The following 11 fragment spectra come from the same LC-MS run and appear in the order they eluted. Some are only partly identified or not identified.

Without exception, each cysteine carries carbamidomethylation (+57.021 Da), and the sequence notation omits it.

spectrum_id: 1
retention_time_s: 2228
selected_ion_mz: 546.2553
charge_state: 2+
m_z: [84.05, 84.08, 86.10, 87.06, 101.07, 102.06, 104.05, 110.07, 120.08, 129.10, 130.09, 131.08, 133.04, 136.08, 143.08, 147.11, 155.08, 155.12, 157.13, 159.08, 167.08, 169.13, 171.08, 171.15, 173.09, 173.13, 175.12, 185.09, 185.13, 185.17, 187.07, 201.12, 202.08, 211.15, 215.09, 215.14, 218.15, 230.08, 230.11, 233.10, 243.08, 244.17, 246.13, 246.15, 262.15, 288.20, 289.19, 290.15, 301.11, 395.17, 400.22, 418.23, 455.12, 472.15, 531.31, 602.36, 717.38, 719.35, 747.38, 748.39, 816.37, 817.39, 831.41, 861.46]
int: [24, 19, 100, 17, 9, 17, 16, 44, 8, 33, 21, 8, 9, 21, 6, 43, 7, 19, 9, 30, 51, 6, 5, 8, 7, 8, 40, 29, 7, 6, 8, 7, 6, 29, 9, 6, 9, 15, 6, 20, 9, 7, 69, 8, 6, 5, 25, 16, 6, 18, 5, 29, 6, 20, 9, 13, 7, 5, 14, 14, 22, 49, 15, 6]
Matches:
* EMNDAIEAAK, probability 99%
Peak annotations: y1 (147.11) | y2 (218.15) | y3 (289.19) | y4 (418.23) | y5 (531.31) | y6 (602.36) | y7 (717.38) | y8 (831.41) | y1-H2O (129.10) | y1-NH3 (130.09) | y2-NH3 (201.12) | y4-H2O (400.22) | b2-H2O (243.08) | b4-H2O (472.15) | a1 (102.06) | a2 (233.10) | int(NDA) (301.11) | immonium E-H2O (84.05) | immonium K-NH3 (84.08) | immonium L/I (86.10) | immonium N (87.06) | immonium M (104.05)

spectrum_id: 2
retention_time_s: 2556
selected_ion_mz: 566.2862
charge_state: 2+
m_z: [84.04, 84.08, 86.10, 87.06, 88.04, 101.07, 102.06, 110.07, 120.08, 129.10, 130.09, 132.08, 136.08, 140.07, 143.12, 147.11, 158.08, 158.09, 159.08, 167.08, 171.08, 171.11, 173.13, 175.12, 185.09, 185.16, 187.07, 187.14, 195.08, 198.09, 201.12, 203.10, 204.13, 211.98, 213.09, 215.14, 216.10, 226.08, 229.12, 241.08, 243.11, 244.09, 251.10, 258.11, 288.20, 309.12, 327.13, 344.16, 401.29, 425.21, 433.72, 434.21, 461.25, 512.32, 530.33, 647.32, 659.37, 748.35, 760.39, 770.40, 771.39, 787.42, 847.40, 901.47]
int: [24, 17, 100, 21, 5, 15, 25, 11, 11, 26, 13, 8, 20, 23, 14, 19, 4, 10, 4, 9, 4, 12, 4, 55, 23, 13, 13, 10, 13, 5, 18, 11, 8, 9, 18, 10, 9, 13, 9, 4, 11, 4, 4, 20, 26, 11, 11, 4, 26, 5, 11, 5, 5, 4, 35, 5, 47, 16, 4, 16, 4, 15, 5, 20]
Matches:
* ETNQEELLR, probability 99%
Peak annotations: y1 (175.12) | y2 (288.20) | y3 (401.29) | y4 (530.33) | y5 (659.37) | y6 (787.42) | y7 (901.47) | y1-NH3 (158.09) | y4-H2O (512.32) | y6-NH3 (770.40) | b2-H2O (213.09) | b3-H2O (327.13) | a1 (102.06) | a2 (203.10) | int(TN-H2O) (198.09) | int(TN) (216.10) | int(NQ) (243.11) | int(QE) (258.11) | int(TNQ) (344.16) | immonium E-H2O (84.04) | immonium L/I (86.10) | immonium N (87.06) | immonium Q (101.07)

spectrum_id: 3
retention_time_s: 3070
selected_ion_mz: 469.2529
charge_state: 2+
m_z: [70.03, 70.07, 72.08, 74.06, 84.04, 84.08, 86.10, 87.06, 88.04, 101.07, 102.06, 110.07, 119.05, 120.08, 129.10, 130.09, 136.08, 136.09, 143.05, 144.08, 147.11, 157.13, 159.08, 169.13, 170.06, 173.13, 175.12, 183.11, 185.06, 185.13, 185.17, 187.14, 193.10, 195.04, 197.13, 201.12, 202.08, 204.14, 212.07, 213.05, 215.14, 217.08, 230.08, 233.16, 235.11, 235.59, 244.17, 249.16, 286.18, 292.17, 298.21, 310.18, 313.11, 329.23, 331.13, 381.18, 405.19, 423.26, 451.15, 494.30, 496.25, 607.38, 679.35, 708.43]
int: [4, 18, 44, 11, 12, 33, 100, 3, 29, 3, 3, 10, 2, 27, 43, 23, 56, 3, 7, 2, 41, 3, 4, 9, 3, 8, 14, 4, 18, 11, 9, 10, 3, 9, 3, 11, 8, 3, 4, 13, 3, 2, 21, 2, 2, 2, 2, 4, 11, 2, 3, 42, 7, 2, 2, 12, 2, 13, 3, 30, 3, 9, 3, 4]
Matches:
* DNTIALYK, probability 95%
Peak annotations: y1 (147.11) | y2 (310.18) | y3 (423.26) | y4 (494.30) | y5 (607.38) | y6 (708.43) | b2 (230.08) | b3 (331.13) | y1-H2O (129.10) | y1-NH3 (130.09) | y2-H2O (292.17) | b2-H2O (212.07) | b2-NH3 (213.05) | b3-H2O (313.11) | a1 (88.04) | a2 (202.08) | int(IA-CO) (157.13) | int(IA) (185.13) | int(TI-CO) (187.14) | int(TI-H2O) (197.13) | int(TI) (215.14) | int(TIA) (286.18) | int(IAL) (298.21) | immonium T (74.06) | immonium K-NH3 (84.08) | immonium L/I (86.10) | immonium N (87.06) | immonium Y (136.08)

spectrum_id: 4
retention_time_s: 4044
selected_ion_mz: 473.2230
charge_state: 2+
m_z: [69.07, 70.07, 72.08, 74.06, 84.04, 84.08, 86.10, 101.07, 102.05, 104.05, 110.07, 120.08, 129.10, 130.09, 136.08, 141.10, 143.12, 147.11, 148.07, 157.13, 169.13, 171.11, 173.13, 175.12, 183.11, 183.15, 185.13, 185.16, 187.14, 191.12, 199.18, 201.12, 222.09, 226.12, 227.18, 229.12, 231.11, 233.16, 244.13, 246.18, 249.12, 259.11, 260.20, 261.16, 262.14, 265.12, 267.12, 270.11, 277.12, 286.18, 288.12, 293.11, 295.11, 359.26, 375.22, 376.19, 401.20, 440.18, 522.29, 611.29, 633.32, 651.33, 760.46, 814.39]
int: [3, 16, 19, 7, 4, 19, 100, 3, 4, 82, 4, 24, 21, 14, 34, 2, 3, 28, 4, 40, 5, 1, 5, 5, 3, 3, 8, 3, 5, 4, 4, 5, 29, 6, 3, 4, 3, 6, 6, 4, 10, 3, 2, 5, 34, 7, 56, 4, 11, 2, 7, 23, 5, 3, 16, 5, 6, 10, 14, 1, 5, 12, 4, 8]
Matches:
* MYEFLDK, probability 95%
Peak annotations: y1 (147.11) | y2 (262.14) | y3 (375.22) | y4 (522.29) | y5 (651.33) | y6 (814.39) | b2 (295.11) | y1-H2O (129.10) | y1-NH3 (130.09) | y2-H2O (244.13) | y5-H2O (633.32) | a2 (267.12) | int(LD-CO) (201.12) | int(LD) (229.12) | int(FL-CO) (233.16) | int(EF-CO) (249.12) | int(EF-H2O) (259.11) | int(FL) (261.16) | int(YE-CO) (265.12) | int(EF) (277.12) | int(YE) (293.11) | int(FLD) (376.19) | int(YEF) (440.18) | immonium E-H2O (84.04) | immonium K-NH3 (84.08) | immonium L/I (86.10) | immonium E (102.05) | immonium M (104.05) | immonium F (120.08) | immonium Y (136.08)

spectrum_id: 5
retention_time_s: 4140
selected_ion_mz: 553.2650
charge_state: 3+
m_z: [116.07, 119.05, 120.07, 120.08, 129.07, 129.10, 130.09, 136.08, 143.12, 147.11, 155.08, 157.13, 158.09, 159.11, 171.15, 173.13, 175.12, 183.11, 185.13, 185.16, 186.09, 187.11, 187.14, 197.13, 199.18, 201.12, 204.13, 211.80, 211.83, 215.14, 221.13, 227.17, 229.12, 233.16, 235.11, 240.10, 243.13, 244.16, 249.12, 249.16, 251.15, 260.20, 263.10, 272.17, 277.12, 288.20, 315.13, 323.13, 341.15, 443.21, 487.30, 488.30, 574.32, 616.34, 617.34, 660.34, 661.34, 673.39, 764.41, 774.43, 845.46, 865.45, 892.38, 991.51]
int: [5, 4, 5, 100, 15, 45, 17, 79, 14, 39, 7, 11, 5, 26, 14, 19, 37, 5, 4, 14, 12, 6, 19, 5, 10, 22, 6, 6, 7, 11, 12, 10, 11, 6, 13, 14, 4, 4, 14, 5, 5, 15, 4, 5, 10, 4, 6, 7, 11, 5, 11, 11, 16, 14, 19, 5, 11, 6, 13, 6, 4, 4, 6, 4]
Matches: unassigned

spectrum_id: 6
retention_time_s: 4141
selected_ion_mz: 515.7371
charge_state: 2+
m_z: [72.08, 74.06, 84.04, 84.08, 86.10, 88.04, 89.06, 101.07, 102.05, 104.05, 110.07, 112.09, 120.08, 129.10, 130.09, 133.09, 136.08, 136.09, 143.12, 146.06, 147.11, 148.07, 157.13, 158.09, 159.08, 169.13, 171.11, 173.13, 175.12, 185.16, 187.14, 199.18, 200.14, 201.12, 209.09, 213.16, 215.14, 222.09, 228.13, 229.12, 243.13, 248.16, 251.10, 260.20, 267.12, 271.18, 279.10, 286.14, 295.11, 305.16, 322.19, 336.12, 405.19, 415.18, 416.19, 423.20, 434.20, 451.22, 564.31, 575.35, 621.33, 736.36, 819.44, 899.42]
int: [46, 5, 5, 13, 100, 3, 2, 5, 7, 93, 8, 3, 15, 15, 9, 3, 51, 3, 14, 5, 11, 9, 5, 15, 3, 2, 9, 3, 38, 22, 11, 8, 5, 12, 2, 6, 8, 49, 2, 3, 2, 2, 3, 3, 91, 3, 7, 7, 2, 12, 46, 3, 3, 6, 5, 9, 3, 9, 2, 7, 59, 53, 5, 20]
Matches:
* M[Oxidation]FDGIEFR, probability 95%
Peak annotations: y1 (175.12) | y2 (322.19) | y3 (451.22) | y4 (564.31) | y5 (621.33) | y6 (736.36) | b2 (295.11) | y1-NH3 (158.09) | y2-NH3 (305.16) | y3-NH3 (434.20) | a2 (267.12) | int(GI-CO) (143.12) | int(GI) (171.11) | int(IE-CO) (215.14) | int(IE) (243.13) | int(DGI) (286.14) | int(DGIE) (415.18) | immonium E-H2O (84.04) | immonium L/I (86.10) | immonium D (88.04) | immonium E (102.05) | immonium M (104.05) | immonium R-NH3 (112.09) | immonium F (120.08)

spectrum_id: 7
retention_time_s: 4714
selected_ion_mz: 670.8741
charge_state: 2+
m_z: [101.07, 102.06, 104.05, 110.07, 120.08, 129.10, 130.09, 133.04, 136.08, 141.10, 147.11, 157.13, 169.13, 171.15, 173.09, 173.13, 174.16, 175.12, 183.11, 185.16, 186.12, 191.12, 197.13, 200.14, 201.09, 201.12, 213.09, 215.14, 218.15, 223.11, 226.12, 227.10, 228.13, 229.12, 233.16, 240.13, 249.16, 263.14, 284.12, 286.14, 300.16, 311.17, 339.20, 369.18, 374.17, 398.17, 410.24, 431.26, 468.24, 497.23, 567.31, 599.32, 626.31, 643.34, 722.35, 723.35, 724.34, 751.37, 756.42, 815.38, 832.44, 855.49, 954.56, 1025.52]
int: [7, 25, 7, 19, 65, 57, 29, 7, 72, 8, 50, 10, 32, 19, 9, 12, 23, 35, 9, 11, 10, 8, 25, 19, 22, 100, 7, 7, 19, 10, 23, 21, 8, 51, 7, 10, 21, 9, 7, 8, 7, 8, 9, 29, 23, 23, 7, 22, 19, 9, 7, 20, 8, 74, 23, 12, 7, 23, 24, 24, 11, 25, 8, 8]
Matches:
* DIGTVVLPDANVK, probability 98%
Peak annotations: y1 (147.11) | y4 (431.26) | y6 (643.34) | y7 (756.42) | y8 (855.49) | y9 (954.56) | b2 (229.12) | b3 (286.14) | y1-H2O (129.10) | y1-NH3 (130.09) | y6-NH3 (626.31) | b4-H2O (369.18) | b5-H2O (468.24) | b6-H2O (567.31) | a2 (201.12) | int(PDA) (284.12) | int(PDAN) (398.17) | int(PDANV) (497.23)

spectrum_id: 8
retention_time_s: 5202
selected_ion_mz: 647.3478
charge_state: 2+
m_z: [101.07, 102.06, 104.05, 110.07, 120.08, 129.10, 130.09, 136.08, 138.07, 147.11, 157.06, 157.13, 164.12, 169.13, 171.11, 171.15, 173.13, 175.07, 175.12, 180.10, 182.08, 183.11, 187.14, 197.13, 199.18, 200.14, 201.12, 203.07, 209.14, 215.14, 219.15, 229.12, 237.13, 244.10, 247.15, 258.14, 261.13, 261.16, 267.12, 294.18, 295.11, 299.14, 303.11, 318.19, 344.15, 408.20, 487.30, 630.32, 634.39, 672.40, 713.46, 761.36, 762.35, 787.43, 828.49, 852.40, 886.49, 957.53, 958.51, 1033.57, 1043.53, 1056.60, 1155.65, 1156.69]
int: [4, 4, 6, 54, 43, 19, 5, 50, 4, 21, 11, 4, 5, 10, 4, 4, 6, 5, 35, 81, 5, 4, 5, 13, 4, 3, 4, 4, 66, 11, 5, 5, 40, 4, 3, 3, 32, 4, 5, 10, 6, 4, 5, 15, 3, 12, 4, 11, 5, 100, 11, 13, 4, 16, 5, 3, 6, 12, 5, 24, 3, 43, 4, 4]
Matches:
* IM[Oxidation]FVDPSLTVR, probability 85%
Peak annotations: y1 (175.12) | y6 (672.40) | y7 (787.43) | y8 (886.49) | y9 (1033.57) | b2 (261.13) | b3 (408.20) | b2-CH4SO (197.13) | immonium M (104.05) | immonium F (120.08)

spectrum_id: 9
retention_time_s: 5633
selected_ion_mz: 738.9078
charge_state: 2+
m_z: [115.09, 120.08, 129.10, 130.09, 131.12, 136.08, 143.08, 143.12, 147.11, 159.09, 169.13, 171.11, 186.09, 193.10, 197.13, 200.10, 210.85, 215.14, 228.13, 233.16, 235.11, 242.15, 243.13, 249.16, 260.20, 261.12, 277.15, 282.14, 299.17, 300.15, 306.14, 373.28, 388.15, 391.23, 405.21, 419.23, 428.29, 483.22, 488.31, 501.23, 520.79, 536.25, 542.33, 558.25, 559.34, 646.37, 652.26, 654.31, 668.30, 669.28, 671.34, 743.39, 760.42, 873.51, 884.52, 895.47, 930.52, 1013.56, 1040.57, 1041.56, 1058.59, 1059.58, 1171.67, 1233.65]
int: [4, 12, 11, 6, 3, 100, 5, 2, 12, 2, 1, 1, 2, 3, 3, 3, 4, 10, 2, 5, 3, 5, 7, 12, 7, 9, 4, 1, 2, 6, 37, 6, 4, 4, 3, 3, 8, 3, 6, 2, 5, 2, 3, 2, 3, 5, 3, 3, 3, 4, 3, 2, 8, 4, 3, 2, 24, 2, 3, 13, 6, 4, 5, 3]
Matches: none found

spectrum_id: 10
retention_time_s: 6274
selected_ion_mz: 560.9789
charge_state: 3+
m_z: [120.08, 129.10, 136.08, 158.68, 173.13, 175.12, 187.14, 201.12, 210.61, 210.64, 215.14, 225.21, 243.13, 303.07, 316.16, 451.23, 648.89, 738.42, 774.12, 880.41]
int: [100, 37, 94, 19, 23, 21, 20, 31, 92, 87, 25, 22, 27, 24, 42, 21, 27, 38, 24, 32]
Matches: no confident match

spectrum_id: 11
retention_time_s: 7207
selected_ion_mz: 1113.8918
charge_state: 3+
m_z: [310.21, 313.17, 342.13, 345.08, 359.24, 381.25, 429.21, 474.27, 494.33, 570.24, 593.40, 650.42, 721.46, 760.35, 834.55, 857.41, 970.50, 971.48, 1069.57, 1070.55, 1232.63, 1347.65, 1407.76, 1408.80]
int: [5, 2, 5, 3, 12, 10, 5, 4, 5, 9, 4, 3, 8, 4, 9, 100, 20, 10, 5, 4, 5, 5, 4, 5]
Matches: no peptide assigned

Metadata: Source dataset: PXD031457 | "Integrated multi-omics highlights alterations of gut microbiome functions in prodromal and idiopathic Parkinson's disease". Experimental condition: organism: human gut metagenome; material: feces. Proteins were digested with trypsin. Data acquired on Q Exactive HF.